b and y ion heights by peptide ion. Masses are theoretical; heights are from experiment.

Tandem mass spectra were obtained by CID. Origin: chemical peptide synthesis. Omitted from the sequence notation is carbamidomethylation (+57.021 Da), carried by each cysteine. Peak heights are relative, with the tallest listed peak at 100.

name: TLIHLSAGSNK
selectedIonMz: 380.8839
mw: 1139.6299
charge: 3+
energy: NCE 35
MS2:
215.139 <10> <b2>
333.203 <1> <b6(2+)>
368.721 <2> <b7(2+)>
405.209 <2> <y4>
407.214 <2> <y8(2+)>
463.756 <100> <y9(2+)>
465.282 <2> <b4>
476.246 <2> <y5>
520.298 <4> <y10(2+)>
563.278 <2> <y6>
676.362 <3> <y7>

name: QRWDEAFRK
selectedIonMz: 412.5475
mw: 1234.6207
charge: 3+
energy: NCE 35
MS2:
147.113 <6> <y1>
225.645 <9> <y3(2+)>
236.127 <2> <b3(2+)>
261.163 <100> <y4(2+)>
285.167 <56> <b2>
293.640 <6> <b4(2+)>
303.214 <11> <y2>
325.685 <70> <y5(2+)>
358.162 <16> <b5(2+)>
383.198 <5> <y6(2+)>
393.680 <12> <b6(2+)>
450.282 <61> <y3>
467.214 <3> <b7(2+)>
471.246 <5> <b3>
476.238 <14> <y7(2+)>
521.319 <44> <y4>
545.265 <30> <b8(2+)>
554.288 <25> <y8(2+)>
586.273 <56> <b4>
650.362 <14> <y5>
715.316 <22> <b5>
786.353 <2> <b6>

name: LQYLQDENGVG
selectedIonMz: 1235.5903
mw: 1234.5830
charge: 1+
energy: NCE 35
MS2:
405.213 <6> <b3>
518.297 <6> <b4>
646.356 <10> <b5>
718.300 <6> <y7>
761.383 <5> <b6>
831.384 <6> <y8>
890.425 <13> <b7>
994.448 <12> <y9>
1004.468 <14> <b8>
1061.490 <19> <b9>
1160.558 <100> <b10>

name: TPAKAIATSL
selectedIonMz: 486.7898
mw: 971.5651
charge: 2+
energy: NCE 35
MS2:
199.108 <11> <b2>
219.134 <57> <y2>
270.145 <6> <b3>
320.182 <17> <y3>
327.203 <2> <b7(2+)>
377.727 <8> <b8(2+)>
387.740 <2> <y8(2+)>
391.219 <31> <y4>
398.240 <16> <b4>
421.243 <38> <b9(2+)>
436.266 <62> <y9(2+)>
469.277 <100> <b5>
504.303 <7> <y5>
575.340 <5> <y6>
582.361 <64> <b6>
653.398 <42> <b7>
703.435 <7> <y7>
754.446 <79> <b8>
774.472 <26> <y8>
841.478 <25> <b9>
871.525 <3> <y9>

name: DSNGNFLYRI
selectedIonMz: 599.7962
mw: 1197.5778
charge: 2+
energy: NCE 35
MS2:
203.066 <4> <b2>
288.203 <65> <y2>
317.109 <3> <b3>
356.213 <4> <y5(2+)>
374.131 <10> <b4>
413.235 <1> <y6(2+)>
441.745 <1> <y7(2+)>
451.266 <100> <y3>
488.174 <18> <b5>
498.767 <43> <y8(2+)>
534.249 <96> <b9(2+)>
542.283 <22> <y9(2+)>
564.350 <86> <y4>
635.242 <22> <b6>
711.419 <58> <y5>
748.326 <25> <b7>
825.462 <22> <y6>
882.483 <35> <y7>
911.389 <25> <b8>
996.526 <10> <y8>
1067.490 <13> <b9>

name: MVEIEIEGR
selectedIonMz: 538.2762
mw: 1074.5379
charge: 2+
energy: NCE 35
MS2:
175.119 <2> <y1>
231.116 <27> <b2>
232.140 <16> <y2>
360.159 <27> <b3>
361.183 <20> <y3>
423.222 <9> <y7(2+)>
472.756 <5> <y8(2+)>
473.243 <23> <b4>
474.267 <30> <y4>
602.285 <16> <b5>
603.310 <45> <y5>
715.370 <9> <b6>
716.394 <41> <y6>
844.412 <11> <b7>
845.436 <100> <y7>
944.505 <5> <y8>

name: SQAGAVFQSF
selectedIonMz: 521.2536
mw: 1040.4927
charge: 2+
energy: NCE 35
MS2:
166.086 <23> <y1>
216.098 <12> <b2>
253.118 <61> <y2>
381.177 <17> <y3>
514.262 <2> <b6>
661.330 <4> <b7>
698.351 <2> <y6>
789.389 <100> <b8>
826.409 <23> <y8>
876.421 <31> <b9>

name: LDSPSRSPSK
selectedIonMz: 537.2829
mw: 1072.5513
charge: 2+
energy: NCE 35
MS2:
229.118 <2> <b2>
331.198 <2> <y3>
379.711 <5> <y7(2+)>
418.230 <2> <y4>
423.227 <100> <y8(2+)>
480.741 <5> <y9(2+)>
656.336 <1> <b6>
661.363 <2> <y6>
743.368 <1> <b7>
758.416 <7> <y7>
845.448 <5> <y8>
927.453 <4> <b9>